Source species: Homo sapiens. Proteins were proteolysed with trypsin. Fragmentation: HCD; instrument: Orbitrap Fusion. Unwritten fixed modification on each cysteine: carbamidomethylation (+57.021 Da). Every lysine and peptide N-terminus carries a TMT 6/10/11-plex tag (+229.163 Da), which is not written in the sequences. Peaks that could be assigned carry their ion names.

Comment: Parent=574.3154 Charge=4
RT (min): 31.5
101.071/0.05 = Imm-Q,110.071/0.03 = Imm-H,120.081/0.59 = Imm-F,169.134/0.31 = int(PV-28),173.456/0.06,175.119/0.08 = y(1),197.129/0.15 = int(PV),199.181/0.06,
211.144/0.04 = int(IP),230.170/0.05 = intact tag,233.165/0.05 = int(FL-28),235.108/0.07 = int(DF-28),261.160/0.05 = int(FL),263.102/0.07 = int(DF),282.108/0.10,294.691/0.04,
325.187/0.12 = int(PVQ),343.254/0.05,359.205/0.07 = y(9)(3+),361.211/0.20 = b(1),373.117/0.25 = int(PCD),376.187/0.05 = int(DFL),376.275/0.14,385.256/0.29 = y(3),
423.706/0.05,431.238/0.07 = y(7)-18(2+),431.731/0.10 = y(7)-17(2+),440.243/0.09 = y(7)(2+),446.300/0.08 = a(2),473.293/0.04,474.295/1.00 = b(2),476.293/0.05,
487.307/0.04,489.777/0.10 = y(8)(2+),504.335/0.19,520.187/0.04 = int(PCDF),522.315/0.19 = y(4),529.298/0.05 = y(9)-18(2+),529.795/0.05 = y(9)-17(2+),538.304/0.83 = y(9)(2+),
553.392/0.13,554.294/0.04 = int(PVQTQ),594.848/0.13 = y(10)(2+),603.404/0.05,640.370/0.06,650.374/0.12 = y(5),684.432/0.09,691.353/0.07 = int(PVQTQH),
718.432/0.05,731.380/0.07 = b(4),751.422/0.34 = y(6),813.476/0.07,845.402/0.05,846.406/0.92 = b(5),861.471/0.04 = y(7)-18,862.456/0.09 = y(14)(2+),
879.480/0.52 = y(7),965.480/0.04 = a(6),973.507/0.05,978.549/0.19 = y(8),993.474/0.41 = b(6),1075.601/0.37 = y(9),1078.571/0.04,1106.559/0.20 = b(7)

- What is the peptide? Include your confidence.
  MIPCDFLIPVQTQHPIR
Chance of being right: 0.99
Other possibilities: -

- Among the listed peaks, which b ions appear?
  b1, b2, b4, b5, b6 and b7.

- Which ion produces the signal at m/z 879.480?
  The peak at m/z 879.480 is y(7): the last 7 residues (QTQHPIR), charge 1+.

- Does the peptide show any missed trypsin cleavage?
  It has none.